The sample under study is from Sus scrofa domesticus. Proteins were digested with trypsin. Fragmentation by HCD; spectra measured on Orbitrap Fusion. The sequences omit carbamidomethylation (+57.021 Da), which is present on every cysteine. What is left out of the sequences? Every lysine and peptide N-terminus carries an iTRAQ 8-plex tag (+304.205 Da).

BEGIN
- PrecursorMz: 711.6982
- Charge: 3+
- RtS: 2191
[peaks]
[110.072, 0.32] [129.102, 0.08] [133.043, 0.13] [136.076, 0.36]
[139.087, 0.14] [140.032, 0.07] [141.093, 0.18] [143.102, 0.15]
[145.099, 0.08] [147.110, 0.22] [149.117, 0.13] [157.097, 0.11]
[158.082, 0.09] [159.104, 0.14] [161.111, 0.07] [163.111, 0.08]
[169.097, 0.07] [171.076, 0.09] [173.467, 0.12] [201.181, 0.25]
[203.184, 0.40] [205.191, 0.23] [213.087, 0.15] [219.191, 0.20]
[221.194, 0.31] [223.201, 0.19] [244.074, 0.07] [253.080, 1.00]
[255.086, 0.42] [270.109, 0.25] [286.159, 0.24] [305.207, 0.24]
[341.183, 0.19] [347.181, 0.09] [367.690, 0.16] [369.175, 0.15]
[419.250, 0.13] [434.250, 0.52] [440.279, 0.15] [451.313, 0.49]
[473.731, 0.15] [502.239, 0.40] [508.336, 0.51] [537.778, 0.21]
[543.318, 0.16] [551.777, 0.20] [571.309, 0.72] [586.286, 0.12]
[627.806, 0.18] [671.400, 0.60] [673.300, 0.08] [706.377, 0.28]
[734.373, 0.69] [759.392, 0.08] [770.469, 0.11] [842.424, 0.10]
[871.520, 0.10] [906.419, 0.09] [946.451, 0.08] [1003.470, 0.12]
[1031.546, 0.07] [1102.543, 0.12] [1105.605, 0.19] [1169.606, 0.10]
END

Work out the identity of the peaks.
y1 (451.313), y2 (508.336), y3 (671.400), y4 (770.469), y5 (871.520), y6 (1031.546), b1 (434.250), b2 (571.309), b2²⁺ (286.159), b3 (734.373), b3²⁺ (367.690), b5 (946.451), b5²⁺ (473.731), b6 (1003.470), b6²⁺ (502.239), b7 (1102.543), b7²⁺ (551.777), y8-H2O (1169.606), b9-H2O²⁺ (673.300), a2 (543.318), a3 (706.377), int. GV-CO (129.102), int. GV (157.097), int. PN[+0.9840] (213.087), int. PN[+0.9840]G (270.109), int. PN[+0.9840]GV (369.175), Imm-H (110.072), Imm-C(cam) (133.043), Imm-Y (136.076)

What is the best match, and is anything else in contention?
EHYPN[+0.9840]GVCTVYGK
P(correct): 0.95

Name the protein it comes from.
F-actin-capping protein subunit alpha-2 (CAPZA2, Q29221), residues 134 to 146; the same sequence is also encoded elsewhere (other genes: 7).